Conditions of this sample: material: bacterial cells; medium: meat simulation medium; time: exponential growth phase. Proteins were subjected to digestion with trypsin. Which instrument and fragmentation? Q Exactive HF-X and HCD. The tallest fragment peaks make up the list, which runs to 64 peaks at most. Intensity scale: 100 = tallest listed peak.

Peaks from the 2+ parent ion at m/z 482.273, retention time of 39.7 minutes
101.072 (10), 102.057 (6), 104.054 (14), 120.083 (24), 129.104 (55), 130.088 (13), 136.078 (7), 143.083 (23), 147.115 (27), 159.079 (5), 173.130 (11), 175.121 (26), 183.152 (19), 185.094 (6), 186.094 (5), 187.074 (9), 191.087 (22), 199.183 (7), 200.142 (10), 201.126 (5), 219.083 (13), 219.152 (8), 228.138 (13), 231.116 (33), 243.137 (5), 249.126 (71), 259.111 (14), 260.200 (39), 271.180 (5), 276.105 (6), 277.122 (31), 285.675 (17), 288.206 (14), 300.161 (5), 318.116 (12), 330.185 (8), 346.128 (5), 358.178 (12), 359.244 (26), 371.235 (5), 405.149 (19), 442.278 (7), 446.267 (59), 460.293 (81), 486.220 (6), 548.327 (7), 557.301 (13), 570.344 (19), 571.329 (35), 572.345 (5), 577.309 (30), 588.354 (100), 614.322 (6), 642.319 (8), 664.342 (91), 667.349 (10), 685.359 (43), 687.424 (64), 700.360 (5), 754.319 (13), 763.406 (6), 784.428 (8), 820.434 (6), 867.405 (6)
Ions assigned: 175.121 = y1 +R, 288.206 = y2 +L, 359.244 = y3 +A, 460.293 = y4 +T, 588.354 = y5 +Q, 687.424 = y6 +V, 277.122 = b2 +EF, 271.180 = y2-NH3, 442.278 = y4-H2O, 570.344 = y5-H2O, 571.329 = y5-NH3, 285.675 = y5-H2O^2+, 259.111 = b2-H2O, 358.178 = b3-H2O, 102.057 = a1, 249.126 = a2, 200.142 = int(VQ-CO), 228.138 = int(VQ), 101.072 = immonium Q, 120.083 = immonium F
Proposed sequence: EFVQTALR (99%)
Chemical formula: C43H70N12O13; Calculated monoisotopic mass: 962.5185 Da; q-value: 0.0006; Measured neutral mass: 962.531 Da